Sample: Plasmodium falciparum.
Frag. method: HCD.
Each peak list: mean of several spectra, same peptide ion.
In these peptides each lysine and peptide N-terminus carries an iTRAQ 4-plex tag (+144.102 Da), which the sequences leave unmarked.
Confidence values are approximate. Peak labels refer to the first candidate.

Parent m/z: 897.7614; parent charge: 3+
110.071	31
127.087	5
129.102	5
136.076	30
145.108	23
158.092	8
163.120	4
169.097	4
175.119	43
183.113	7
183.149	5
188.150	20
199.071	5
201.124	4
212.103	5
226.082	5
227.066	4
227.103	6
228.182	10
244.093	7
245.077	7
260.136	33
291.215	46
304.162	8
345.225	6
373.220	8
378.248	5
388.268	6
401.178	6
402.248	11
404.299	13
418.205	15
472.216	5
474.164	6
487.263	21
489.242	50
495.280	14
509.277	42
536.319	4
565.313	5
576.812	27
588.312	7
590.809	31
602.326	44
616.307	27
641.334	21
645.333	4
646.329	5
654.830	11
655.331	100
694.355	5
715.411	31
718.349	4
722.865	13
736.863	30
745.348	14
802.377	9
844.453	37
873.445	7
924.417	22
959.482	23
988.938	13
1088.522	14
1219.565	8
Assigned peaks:
175.12	y1
304.16	y2
418.21	y3
489.24	y4
602.33	y5
715.41	y6
844.45	y7
959.48	y8
1088.52	y9
1219.57	y10
260.14	b1
373.22	b2
487.26	b3
616.31	b4
745.35	b5
509.28	b6++
590.81	b7++
655.33	b8++
736.86	b9++
802.38	b10++
924.42	b12++
988.94	b13++
158.09	y1-NH3
401.18	y3-NH3
472.22	y4-NH3
646.33	b8-H2O++
345.23	a2
588.31	a4
226.08	int NE-H2O
227.07	int ED-H2O
244.09	int NE
245.08	int ED
402.25	int EK
565.31	int EKY
645.33	int NEEK
694.36	int EEKY
136.08	imm. Y
145.11	cleaved tag
Peptide candidates:
* DLNEEKYEYMEDELLANER | 99%
Modifications: only the fixed ones | Calculated mass: 2690.2625 Da | Bond coverage: 18 of 18 | Order not fixed by the main ion series: none